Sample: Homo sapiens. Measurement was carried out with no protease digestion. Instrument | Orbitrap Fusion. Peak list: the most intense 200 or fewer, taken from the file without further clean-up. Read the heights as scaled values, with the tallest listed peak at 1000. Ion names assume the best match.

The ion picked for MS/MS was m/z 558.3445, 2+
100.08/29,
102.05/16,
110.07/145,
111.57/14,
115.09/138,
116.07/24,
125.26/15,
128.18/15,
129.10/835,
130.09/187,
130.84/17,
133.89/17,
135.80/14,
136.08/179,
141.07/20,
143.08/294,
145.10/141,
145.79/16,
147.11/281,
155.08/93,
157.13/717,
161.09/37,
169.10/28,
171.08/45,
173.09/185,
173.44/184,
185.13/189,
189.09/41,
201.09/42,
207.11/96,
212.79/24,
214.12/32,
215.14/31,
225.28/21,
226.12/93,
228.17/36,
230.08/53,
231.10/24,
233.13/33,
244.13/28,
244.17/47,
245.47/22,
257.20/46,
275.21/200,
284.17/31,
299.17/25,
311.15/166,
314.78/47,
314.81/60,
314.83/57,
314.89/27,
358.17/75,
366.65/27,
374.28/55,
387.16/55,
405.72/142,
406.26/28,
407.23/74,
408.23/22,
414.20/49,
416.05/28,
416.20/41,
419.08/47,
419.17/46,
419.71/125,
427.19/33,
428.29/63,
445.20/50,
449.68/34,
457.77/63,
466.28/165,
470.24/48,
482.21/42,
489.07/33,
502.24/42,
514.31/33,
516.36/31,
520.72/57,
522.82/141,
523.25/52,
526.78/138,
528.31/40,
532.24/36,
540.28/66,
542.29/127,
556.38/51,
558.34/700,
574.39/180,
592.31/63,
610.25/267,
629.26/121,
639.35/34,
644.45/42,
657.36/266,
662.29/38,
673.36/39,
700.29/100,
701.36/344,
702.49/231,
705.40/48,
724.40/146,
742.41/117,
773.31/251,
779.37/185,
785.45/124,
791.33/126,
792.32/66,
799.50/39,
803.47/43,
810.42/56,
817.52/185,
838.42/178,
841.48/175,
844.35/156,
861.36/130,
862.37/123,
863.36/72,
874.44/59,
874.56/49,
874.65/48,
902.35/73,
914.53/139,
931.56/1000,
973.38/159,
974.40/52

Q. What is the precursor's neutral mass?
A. It is 1114.674 Da, since (m/z − 1.00728) × 2 gives that value.

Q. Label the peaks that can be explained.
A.
147.11,y1
275.21,y2
374.28,y3
574.39,y5
702.49,y6
817.52,y7
931.56,y8
466.28,y8 2+
522.82,y9 2+
185.13,b2
299.17,b3
414.20,b4
542.29,b5
742.41,b7
841.48,b8
129.10,y1-H2O
130.09,y1-NH3
257.20,y2-H2O
556.38,y5-H2O
914.53,y8-NH3
457.77,y8-NH3 2+
514.31,y9-NH3 2+
724.40,b7-H2O
157.13,a2
558.34,parent 2+
358.17,int NDK
428.29,int KSIV
445.20,int NDKS

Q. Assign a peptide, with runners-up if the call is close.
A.
* AINDKSIVKK [near certain, 99%]

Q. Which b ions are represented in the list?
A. b2, b3, b4, b5, b7 and b8.

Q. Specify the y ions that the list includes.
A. y1, y2, y3, y5, y6, y7, y8 and y9.

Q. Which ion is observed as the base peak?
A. Ion: y8. m/z: 931.56. Corresponds to the last 8 residues (NDKSIVKK), charge 1+.